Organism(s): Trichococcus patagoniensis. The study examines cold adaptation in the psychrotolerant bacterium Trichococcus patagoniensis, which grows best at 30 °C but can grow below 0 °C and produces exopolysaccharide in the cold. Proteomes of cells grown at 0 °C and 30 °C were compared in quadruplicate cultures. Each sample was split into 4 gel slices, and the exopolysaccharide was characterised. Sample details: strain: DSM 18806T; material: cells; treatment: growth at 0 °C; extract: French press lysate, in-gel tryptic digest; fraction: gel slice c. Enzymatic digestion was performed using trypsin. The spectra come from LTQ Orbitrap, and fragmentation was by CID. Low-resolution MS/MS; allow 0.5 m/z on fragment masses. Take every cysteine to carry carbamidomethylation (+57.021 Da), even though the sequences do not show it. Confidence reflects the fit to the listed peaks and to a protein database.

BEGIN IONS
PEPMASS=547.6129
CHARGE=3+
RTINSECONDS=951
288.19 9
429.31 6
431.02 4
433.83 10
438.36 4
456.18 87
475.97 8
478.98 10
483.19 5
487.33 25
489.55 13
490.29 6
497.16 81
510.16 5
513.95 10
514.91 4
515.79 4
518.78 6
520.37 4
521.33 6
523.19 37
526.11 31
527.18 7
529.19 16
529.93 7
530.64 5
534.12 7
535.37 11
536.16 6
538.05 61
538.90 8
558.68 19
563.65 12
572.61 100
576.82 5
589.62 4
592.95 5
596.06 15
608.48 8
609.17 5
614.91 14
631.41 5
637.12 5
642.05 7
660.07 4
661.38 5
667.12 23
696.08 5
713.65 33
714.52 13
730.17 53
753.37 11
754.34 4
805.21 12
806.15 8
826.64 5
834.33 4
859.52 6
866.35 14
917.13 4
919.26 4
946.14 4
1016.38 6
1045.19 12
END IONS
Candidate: KVEEEDPM[Oxidation]AVPPGVK, probable
Mods: oxidation on M8
Elemental formula: C71H117N17O25S
Theoretical neutral mass: 1639.8127 Da
Mass error: +2.5 ppm
Explained intensity: 50%
Annotated peaks: y9 2+ 456.18, b8 2+ 487.33, y5 497.16, y10 2+ or b9-H2O 2+ 513.95, b9 2+ 523.19, b10-H2O 2+ 563.65, b10 2+ 572.61, y6 596.06, b5 614.91, y7 667.12, b6 730.17, b9 1045.19